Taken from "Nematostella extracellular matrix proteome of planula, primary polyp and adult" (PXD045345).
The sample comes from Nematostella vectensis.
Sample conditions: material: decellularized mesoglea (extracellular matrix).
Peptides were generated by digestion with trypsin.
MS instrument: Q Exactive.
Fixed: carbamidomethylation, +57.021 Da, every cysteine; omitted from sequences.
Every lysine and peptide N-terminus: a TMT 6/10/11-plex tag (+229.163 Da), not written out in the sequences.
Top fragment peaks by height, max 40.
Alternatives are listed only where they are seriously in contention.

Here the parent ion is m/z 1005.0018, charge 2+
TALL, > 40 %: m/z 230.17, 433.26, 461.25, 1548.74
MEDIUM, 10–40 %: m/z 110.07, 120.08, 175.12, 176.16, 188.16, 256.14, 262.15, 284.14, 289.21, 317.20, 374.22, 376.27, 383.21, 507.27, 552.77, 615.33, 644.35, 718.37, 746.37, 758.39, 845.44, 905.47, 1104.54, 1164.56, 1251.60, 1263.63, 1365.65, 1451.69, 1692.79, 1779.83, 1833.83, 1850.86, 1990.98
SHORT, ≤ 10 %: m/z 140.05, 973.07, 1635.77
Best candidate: SGSPGMVCVFNPWVSR (confidence 99%)
PTMs: only the fixed ones
Precursor mass error: +1.4 ppm
Share of listed intensity explained: 79%
Protein match: ELYS beta-propeller domain-containing protein (NEMVEDRAFT_v1g101077, A7S1M4)
Observed mass: 2007.989 Da
Residues whose order the peaks leave open: C8-V9, P12-V14
Annotation:
175.12  y1
262.15  y2
644.35  y5
758.39  y6
905.47  y7
1164.56  y9
1263.63  y10
1451.69  y12
1548.74  y13
1635.77  y14
1692.79  y15
317.20  b1
374.22  b2
461.25  b3
615.33  b5
746.37  b6
845.44  b7
1104.54  b9
1251.60  b10
1365.65  b11
289.21  a1
433.26  a3
718.37  a6
256.14  int(PW-CO)
284.14  int(PW)
383.21  int(PWV)
120.08  imm F
230.17  whole tag